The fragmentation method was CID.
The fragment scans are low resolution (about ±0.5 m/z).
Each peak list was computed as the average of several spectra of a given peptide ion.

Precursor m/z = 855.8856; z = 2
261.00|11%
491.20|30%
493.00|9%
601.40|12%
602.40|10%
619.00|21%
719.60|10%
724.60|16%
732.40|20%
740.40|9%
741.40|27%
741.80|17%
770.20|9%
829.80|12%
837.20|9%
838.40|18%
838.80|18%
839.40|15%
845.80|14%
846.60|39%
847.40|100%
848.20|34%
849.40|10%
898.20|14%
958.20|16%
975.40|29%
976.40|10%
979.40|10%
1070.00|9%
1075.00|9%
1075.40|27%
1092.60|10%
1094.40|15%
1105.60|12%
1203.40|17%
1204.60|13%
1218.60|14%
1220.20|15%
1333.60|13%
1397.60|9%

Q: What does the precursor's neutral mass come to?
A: Using (m/z − 1.00728) × 2, the mass is 1709.757 Da.

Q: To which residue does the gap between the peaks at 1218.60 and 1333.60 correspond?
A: The observed gap, 115.00, agrees with the residue mass of aspartate (D), 115.03.

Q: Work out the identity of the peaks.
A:
y2 +NK	261.00
y4 +TE	491.20
y6 +LQ	732.40
y8 +EN	975.40
y10 +NE	1218.60
y11 +D	1333.60
b4	493.00
b8	979.40
b9 +L	1092.60
b9-NH3	1075.40
b10-NH3	1203.40
y8 13C	976.40
b10-NH3 13C	1204.60

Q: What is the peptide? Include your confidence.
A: VMFDNEENLQTENK
P(correct): 0.99

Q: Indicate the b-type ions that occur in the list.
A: b4, b8 and b9.

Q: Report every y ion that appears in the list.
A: y2, y4, y6, y8, y10 and y11.

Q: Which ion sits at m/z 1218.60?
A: The ion y10 accounts for m/z 1218.60: the last 10 residues (NEENLQTENK), charge 1+.